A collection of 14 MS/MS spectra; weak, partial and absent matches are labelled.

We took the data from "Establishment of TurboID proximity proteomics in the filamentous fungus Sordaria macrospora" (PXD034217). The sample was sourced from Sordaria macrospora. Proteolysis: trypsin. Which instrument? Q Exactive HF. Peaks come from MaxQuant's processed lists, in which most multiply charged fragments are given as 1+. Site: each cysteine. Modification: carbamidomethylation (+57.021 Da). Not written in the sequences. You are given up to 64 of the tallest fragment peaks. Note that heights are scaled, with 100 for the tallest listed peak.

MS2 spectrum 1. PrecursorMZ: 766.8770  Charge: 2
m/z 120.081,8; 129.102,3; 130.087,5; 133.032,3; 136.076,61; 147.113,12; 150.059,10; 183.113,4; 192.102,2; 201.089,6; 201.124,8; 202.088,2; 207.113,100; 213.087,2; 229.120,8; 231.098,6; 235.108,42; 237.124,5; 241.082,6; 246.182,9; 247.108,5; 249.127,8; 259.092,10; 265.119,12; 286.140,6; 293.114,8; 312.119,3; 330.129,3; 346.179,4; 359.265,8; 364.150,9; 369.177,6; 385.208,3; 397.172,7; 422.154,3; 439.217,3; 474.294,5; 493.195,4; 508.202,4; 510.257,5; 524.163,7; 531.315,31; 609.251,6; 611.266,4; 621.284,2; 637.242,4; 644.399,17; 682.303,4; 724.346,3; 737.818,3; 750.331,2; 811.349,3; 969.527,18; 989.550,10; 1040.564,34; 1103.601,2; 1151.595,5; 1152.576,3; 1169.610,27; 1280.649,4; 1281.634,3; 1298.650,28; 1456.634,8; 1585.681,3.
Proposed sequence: AYEEAN(-17.03)DLLGDIVK [70%] / other [30%]
Fragment assignments: a_2 = 207.113, imm(Y) = 136.076, b_2 = 235.108, y_10 = 1040.564, y_5 = 531.315, y_12 = 1298.650, y_11 = 1169.610, y_9 = 969.527, y_6 = 644.399, y_1 = 147.113, int YE-CO = 265.119, int EE = 259.092, y_2 = 246.182, b_3 = 364.150, y_3 = 359.265, int YE = 293.114, int DL = 229.120, int DL-CO = 201.124, int AN(-17.03)DL = 397.172, int EE-H2O = 241.082, int EA = 201.089, int LGD = 286.140, int EE-CO = 231.098, y_1-NH3 = 130.087, y_4 = 474.294, y_11-H2O = 1151.595, y_12-H2O = 1280.649, b_4 = 493.195, y_1-H2O = 129.102, int EEA-H2O = 312.119, y_12-NH3 = 1281.634, int YEE = 422.154, int EEA = 330.129, int N(-17.03)DLL = 439.217, int GDIV = 385.208, y_11-NH3 = 1152.576

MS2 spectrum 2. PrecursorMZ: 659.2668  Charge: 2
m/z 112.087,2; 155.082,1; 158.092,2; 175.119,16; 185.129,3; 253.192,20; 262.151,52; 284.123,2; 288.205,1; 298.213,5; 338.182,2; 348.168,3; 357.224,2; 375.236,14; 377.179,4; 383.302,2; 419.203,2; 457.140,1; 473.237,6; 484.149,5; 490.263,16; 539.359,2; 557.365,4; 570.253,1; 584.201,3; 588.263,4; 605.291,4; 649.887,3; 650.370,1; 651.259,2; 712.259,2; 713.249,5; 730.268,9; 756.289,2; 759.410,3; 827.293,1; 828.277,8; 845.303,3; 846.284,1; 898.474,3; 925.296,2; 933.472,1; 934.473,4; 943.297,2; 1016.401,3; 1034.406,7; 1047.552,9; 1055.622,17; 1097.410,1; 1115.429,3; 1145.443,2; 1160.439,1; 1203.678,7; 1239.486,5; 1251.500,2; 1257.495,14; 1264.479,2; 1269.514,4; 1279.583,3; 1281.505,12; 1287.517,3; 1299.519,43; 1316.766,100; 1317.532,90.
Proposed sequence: GPEYVEDDSIR with a calcium ion in place of two protons (+37.947 Da); the site is not settled [90%]
Fragment assignments: parent = 1317.532, y_4 = 490.263, y_1 = 175.119, y_3 = 375.236, b_7 = 828.277, y_8 = 1034.406, y_4-NH3 = 473.237, b_6 = 713.249, y_5 = 605.291, y_5-NH3 = 588.263, y_8-H2O = 1016.401, y_9-H2O = 1145.443, b_8 = 943.297, y_1-NH3 = 158.092, b_8-H2O = 925.296, b_3 = 284.123, y_3-H2O = 357.224, imm(R-NH3) = 112.087, y_2 = 288.205, b_2 = 155.082

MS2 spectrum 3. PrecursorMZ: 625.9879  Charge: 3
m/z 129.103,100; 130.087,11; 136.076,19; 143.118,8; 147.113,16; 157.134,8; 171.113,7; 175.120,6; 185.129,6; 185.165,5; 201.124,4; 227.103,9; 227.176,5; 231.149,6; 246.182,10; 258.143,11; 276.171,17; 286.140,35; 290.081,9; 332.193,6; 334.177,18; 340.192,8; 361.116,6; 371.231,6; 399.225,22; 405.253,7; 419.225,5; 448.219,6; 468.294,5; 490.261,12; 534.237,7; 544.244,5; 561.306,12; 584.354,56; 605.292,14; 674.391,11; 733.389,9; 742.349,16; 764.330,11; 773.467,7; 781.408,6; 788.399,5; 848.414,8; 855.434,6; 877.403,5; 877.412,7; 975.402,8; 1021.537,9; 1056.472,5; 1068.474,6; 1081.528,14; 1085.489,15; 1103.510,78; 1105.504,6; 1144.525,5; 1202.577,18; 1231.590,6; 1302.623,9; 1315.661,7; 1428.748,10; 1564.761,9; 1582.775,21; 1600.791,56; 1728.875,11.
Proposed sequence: FKGDIIVPELHDASGQK + a sodium ion in place of a proton (+21.982 Da) (site open) [90%]
Fragment assignments: y_1-H2O = 129.103, y_10 = 1103.510, y_15 = 1600.791, int GDI = 286.140, int GDII = 399.225, y_15-H2O = 1582.775, y_11 = 1202.577, b_2 = 276.171, y_7 = 742.349, y_1 = 147.113, y_10-H2O = 1085.489, y_6 = 605.292, b_5 = 561.306, y_5 = 490.261, y_1-NH3 = 130.087, y_2-NH3 = 258.143, b_6 = 674.391, y_16 = 1728.875, y_13 = 1428.748, b_9 = 1021.537, y_12 = 1315.661, b_7 = 773.467, y_8 = 855.434, b_4 = 448.219, y_3 = 332.193, y_4 = 419.225, int II = 227.176

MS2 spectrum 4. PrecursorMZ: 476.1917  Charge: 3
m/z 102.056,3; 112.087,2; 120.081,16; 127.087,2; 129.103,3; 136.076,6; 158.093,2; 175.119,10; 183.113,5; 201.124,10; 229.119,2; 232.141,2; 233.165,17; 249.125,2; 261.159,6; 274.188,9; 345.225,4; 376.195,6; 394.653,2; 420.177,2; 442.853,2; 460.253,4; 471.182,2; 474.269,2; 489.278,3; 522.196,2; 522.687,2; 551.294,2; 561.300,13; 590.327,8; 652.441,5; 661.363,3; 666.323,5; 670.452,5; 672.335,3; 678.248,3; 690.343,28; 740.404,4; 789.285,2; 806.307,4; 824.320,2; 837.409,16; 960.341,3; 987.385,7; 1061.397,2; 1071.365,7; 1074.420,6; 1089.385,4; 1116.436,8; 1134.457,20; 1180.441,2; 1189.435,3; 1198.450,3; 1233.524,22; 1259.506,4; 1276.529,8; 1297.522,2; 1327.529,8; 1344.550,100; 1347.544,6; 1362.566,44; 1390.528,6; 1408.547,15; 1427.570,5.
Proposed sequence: EVFYEM(+15.99)NGEVR with a calcium ion in place of two protons (+37.947 Da) (unlocalised) [40%] / other [60%]
Fragment assignments: y_10-CH4SO = 1233.524, y_9-CH4SO = 1134.457, imm(F) = 120.081, y_1 = 175.119, a_2 = 201.124, y_2 = 274.188, y_8-CH4SO = 987.385, imm(Y) = 136.076, y_4 = 460.253, b_9-CH4SO = 1089.385, y_9 = 1198.450, b_8-CH4SO = 960.341, a_1 = 102.056, y_7-CH4SO = 824.320, b_2 = 229.119, imm(R-NH3) = 112.087, y_1-NH3 = 158.093, y_9-H2O = 1180.441, y_10 = 1297.522

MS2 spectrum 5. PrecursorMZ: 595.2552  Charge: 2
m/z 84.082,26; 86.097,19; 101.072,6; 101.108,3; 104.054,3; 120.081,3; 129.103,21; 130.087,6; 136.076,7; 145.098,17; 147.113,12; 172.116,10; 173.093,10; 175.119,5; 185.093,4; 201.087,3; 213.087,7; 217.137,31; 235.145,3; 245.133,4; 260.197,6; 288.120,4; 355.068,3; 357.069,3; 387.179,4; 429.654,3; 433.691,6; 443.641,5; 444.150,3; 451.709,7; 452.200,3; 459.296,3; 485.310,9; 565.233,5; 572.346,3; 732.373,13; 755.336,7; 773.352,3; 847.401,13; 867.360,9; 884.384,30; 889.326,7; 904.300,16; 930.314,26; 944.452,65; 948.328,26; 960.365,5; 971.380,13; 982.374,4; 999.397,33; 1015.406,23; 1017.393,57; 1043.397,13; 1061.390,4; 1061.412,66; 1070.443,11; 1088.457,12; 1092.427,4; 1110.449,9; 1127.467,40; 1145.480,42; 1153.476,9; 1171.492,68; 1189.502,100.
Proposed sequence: unknown

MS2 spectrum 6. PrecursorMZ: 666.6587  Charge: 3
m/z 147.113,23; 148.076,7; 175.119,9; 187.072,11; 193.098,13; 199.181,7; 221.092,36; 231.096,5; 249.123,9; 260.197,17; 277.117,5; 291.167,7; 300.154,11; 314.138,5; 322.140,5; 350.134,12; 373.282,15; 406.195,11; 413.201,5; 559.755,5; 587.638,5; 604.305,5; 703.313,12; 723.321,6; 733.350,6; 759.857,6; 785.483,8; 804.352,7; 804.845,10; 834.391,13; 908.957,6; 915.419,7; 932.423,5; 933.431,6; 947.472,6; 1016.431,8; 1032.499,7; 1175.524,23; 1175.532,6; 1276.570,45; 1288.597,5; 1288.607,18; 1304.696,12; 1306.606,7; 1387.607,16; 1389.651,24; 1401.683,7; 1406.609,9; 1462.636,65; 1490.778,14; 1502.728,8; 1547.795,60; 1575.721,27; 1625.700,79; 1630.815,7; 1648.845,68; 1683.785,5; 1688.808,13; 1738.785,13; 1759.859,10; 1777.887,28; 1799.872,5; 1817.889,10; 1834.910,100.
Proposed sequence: YGETGWD(-18.01)HREPSLDIIK [65%] / YGETGWDHRE(-18.01)PSLDIIK [15%] / other [20%]
These differ only in where the modification sits.
Fragment assignments for the first candidate: y_16 = 1834.910, b_14 = 1625.700, y_14 = 1648.845, y_13 = 1547.795, b_2 = 221.092, y_15 = 1777.887, y_1 = 147.113, y_2 = 260.197, y_3 = 373.282, y_12 = 1490.778, a_2 = 193.098, b_15 = 1738.785, b_3 = 350.134, y_11 = 1304.696, int GE = 187.072, b_14-NH3^2 = 804.845, y_16-NH3 = 1817.889, y_7 = 785.483, b_14-H2O^2 = 804.352, y_16-H2O^2 = 908.957, int ET = 231.096, int PSLD = 413.201, int EPS = 314.138, a_3 = 322.140

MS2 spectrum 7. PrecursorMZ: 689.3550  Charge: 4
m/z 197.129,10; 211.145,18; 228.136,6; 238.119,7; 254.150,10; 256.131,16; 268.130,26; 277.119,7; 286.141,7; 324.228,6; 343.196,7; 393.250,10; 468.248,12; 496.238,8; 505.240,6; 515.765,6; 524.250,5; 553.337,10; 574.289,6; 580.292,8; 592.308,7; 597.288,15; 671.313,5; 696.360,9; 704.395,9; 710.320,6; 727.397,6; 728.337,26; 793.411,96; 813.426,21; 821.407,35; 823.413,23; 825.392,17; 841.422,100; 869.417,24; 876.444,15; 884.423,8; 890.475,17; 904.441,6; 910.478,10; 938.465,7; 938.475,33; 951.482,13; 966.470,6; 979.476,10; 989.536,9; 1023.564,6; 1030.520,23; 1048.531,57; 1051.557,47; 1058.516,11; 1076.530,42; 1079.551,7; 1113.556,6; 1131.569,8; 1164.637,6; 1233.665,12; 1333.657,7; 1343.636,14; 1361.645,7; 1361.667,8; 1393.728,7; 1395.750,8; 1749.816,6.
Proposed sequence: no reliable match

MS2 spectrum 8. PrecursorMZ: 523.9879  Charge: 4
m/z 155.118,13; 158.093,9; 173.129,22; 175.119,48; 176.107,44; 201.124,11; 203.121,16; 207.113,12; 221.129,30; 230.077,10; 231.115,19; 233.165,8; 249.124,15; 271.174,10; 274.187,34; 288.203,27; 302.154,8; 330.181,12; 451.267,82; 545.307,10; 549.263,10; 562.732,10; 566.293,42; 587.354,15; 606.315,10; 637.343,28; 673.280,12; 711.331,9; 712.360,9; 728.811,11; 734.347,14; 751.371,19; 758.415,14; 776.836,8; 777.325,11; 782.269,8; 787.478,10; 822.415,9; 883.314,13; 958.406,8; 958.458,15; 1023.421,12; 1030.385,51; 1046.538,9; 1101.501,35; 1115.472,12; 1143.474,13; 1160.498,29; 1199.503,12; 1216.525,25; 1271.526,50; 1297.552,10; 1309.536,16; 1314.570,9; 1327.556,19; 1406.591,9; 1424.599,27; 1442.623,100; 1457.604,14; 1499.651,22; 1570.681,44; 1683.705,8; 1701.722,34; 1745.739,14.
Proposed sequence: FTVMATPEDLQANADYIR + a calcium ion in place of two protons (+37.947 Da) (site open) [90%]
Fragment assignments: y_12 = 1442.623, y_3 = 451.267, b_9 = 1030.385, b_11 = 1271.526, y_1 = 175.119, y_4 = 566.293, a_2 = 221.129, y_2 = 288.203, y_12-H2O = 1424.599, y_10 = 1216.525, int TV-CO = 173.129, y_6 = 751.371, y_11-H2O = 1327.556, b_2-H2O = 231.115, b_2 = 249.124, y_15 = 1745.739, y_6-NH3 = 734.347, b_10 = 1143.474, b_3-H2O = 330.181, y_11^2 = 673.280, y_10-NH3 = 1199.503, a_10 = 1115.472, int TV = 201.124, y_2-NH3 = 271.174, y_4-NH3 = 549.263, y_1-NH3 = 158.093, y_9-NH3 = 1046.538, y_7 = 822.415, int VMA = 302.154

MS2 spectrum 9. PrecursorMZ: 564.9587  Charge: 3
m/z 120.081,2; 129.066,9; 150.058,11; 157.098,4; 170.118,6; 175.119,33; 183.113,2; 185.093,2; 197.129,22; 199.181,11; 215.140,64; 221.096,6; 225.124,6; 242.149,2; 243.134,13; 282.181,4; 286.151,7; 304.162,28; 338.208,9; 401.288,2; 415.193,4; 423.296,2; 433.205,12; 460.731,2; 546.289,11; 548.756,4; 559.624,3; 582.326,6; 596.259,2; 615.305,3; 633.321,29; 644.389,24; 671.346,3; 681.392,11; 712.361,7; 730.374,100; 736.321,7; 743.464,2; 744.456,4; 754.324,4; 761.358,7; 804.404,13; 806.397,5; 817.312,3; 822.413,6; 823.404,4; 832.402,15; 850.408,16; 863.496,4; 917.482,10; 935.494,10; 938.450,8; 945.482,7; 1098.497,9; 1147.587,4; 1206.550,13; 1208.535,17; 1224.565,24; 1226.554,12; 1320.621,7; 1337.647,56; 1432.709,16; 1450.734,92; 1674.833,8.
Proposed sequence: unassigned

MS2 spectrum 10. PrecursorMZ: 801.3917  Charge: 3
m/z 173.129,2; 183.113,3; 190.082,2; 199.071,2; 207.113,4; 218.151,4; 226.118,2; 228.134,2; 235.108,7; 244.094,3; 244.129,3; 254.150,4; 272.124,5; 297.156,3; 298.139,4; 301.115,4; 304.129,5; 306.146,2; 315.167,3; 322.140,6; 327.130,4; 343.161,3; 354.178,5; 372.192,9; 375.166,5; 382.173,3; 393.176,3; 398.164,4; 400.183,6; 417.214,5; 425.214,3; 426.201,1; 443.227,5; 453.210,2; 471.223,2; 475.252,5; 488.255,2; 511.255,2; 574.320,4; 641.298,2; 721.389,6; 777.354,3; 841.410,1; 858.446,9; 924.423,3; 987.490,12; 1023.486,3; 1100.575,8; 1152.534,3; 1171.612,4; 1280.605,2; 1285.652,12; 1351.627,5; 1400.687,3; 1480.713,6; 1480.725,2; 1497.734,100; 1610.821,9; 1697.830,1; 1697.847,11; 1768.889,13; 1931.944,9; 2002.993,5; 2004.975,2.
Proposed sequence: GAN(+0.98)GVAYASLPDNAIEHFVEQAK [95%]
Error: -0.7 ppm
Backbone bonds with an ion: 18 of 22
Order not fixed by the main ion series: G1-N3, E20-Q21, A22-K23
Fragment assignments: y_13 = 1497.734, y_16 = 1768.889, y_8 = 987.490, y_11 = 1285.652, y_15 = 1697.847, y_14 = 1610.821, y_17 = 1931.944, y_7 = 858.446, y_9 = 1100.575, int AY = 235.108, y_13-NH3 = 1480.713, b_5 = 400.183, y_6 = 721.389, int YAS = 322.140, y_18 = 2002.993, y_4 = 475.252, int YAS-H2O = 304.129, a_6 = 443.227, int N(+0.98)GV = 272.124, int PDN = 327.130, b_4 = 301.115, y_5 = 574.320, int AY-CO = 207.113, y_10 = 1171.612, y_2 = 218.151, y_12 = 1400.687, int AN(+0.98)GV = 343.161, b_5-H2O = 382.173, int AYAS = 393.176, b_3 = 244.094, b_6-H2O = 453.210, int AYA = 306.146, b_6 = 471.223, int PDNAI = 511.255, int GVA = 228.134

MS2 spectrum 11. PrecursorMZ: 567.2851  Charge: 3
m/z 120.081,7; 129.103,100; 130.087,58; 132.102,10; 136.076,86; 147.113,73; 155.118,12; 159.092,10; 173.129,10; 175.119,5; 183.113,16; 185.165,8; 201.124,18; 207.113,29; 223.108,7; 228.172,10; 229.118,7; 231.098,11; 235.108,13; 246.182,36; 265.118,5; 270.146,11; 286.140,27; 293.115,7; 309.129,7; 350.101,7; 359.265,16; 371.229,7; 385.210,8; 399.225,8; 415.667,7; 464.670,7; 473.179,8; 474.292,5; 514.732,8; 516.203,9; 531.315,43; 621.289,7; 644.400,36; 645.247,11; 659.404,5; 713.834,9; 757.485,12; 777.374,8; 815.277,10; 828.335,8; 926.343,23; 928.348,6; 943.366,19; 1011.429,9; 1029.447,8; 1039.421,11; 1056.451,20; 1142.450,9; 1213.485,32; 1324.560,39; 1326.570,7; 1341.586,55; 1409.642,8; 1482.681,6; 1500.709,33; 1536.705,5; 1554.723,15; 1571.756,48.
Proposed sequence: KAYEEANDLLGDIVK and a sodium ion in place of a proton (+21.982 Da), position not fixed by the fragments [90%]
Fragment assignments: y_1-H2O = 129.103, imm(Y) = 136.076, y_1 = 147.113, y_1-NH3 = 130.087, b_12 = 1341.586, y_14 = 1571.756, y_5 = 531.315, b_12-NH3 = 1324.560, y_6 = 644.400, y_2 = 246.182, y_13 = 1500.709, int AY-CO = 207.113, int LGD = 286.140, b_8-NH3 = 926.343, b_9 = 1056.451, b_8 = 943.366, int DI-CO = 201.124, y_3 = 359.265, b_2-NH3 = 183.113, y_14-NH3 = 1554.723, int AY = 235.108, y_7 = 757.485, b_9-NH3 = 1039.421, y_2-H2O = 228.172, int LLGD = 399.225, int GDIV = 385.210, b_14^2 = 777.374, int YE = 293.115, b_5 = 621.289, int DI = 229.118, y_13-H2O = 1482.681, y_4 = 474.292, int YE-CO = 265.118, b_14-NH3 = 1536.705

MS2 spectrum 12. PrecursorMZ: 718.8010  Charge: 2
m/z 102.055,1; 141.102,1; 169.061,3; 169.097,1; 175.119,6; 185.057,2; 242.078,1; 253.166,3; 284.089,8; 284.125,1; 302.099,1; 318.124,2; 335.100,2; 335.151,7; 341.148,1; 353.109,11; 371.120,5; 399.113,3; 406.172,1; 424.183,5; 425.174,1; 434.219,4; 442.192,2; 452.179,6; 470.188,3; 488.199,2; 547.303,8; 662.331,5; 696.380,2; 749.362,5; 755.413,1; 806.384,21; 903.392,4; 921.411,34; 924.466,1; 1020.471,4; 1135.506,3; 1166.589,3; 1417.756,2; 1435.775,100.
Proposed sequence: EGDS(+27.99)VDGSDLVCR [90%]
Error: -0.8 ppm
Backbone bonds with an ion: 10 of 12
Order not fixed by the main ion series: E1-D3
Fragment assignments: y_8 = 921.411, y_7 = 806.384, y_4 = 547.303, b_3-H2O = 284.089, y_2 = 335.151, y_1 = 175.119, y_5 = 662.331, y_6 = 749.362, y_3 = 434.219, y_9 = 1020.471, b_2-H2O = 169.061, y_10 = 1135.506, b_4-H2O = 399.113, y_2-NH3 = 318.124, b_3 = 302.099, a_1 = 102.055

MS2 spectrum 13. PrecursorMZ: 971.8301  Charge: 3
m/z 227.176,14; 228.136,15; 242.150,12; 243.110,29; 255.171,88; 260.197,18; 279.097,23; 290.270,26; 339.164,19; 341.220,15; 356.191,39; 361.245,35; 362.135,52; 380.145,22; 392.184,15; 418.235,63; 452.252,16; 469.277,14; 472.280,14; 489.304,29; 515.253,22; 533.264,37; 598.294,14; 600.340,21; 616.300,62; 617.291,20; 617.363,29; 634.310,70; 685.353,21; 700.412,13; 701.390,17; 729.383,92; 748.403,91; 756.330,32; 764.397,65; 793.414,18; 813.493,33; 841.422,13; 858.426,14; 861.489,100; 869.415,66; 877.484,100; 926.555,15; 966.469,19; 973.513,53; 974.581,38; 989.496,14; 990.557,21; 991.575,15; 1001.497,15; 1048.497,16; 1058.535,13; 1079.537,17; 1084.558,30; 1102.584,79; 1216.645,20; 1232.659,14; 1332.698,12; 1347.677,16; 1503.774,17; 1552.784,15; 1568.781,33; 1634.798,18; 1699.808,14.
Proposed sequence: (+27.99)-LLYDTLQNILMGYDNQIIM(+15.99)QQTLK [75%] / (+27.99)-LLYDTLQNILM(+15.99)GYDNQIIMQQTLK [15%]
These differ only in where the modification sits.
Fragment assignments for the first candidate: y_7 = 877.484, b_6-H2O = 729.383, b_2 = 255.171, b_9 = 1102.584, b_5 = 634.310, y_6 = 764.397, b_3 = 418.235, b_5-H2O = 616.300, int YDT-H2O = 362.135, int LQN = 356.191, b_4 = 533.264, y_3 = 361.245, int QN = 243.110, y_5 = 617.363, y_4 = 489.304, int YD = 279.097, b_4-H2O = 515.253, int YDT = 380.145, y_5-NH3 = 600.340, y_2 = 260.197, y_13-CH4SO = 1503.774, int LYD = 392.184, int NI = 228.136, int NIL = 341.220, int LQNI = 469.277, y_10 = 1232.659, a_2 = 227.176, y_4-NH3 = 472.280, b_7-NH3 = 858.426, b_8 = 989.496, int LQ = 242.150

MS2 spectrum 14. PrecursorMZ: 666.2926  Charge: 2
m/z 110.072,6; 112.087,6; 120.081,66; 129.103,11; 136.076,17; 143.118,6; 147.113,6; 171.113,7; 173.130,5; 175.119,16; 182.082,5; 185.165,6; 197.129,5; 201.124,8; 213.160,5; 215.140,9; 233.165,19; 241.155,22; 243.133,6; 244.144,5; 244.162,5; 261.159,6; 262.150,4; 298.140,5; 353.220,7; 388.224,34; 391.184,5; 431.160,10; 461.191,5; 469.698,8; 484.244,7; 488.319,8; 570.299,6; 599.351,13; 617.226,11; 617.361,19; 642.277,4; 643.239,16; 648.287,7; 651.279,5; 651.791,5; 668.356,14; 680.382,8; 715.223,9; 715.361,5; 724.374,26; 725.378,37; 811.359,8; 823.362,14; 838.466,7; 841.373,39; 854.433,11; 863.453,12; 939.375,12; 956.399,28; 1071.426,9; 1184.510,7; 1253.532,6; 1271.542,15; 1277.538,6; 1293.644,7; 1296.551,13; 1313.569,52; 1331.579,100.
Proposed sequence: FLDDADELLSR, carrying a calcium ion in place of two protons (+37.947 Da) at an undetermined site [90%]
Fragment assignments: parent = 1331.579, imm(F) = 120.081, y_7 = 841.373, y_8 = 956.399, a_2 = 233.165, y_5 = 617.361, y_1 = 175.119, y_7-H2O = 823.362, y_5-H2O = 599.351, y_8-NH3 = 939.375, b_6 = 715.223, y_9 = 1071.426, y_8-H2O^2 = 469.698, y_4 = 488.319, y_10 = 1184.510, b_2 = 261.159, imm(R-NH3) = 112.087, y_2 = 262.150